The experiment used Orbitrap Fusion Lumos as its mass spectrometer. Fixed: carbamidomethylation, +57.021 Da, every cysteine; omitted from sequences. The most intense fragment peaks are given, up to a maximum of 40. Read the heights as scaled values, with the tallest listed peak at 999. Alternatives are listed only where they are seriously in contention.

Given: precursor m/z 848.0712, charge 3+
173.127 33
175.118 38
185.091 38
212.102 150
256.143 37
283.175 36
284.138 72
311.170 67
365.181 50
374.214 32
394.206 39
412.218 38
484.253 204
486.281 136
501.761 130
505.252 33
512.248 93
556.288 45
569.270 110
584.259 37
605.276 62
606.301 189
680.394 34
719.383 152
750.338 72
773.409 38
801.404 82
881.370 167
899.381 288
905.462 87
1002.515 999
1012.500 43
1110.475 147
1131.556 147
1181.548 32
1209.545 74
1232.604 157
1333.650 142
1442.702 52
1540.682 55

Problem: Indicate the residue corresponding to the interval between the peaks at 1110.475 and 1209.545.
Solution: The separation is 99.070, consistent with valine (V) at residue mass 99.068.

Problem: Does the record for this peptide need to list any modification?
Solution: Yes, specifically phosphorylation on S3.

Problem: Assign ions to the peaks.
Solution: 175.118 is y1 | 185.091 is PS internal | 212.102 is PN internal | 256.143 is PW-CO internal | 284.138 is PW internal | 311.170 is PNV internal | 374.214 is y3 | 412.218 is PNVT internal | 486.281 is b4-H3PO4 | 501.761 is y8(2+) | 505.252 is y4 | 556.288 is b10-H3PO4(2+) | 584.259 is b4 | 605.276 is b10(2+) | 606.301 is y5 | 719.383 is y6 | 750.338 is b6-H2O | 801.404 is b7-H3PO4 | 881.370 is b7-H2O | 899.381 is b7 | 905.462 is y7 | 1002.515 is y8 | 1012.500 is b9-H3PO4 | 1110.475 is b9 | 1131.556 is y9 | 1181.548 is a10 | 1209.545 is b10 | 1232.604 is y10 | 1333.650 is y11 | 1442.702 is b13-H3PO4 | 1540.682 is b13

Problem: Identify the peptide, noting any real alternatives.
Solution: {"RFS(ph)LPSMPNVTTEPWITMAQR": 0.99}

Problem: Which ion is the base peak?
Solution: At m/z 1002.515 the ion is y8, which denotes the last 8 residues (PWITMAQR), charge 1+.

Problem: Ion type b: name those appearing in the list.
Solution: b4, b7, b9, b10 and b13.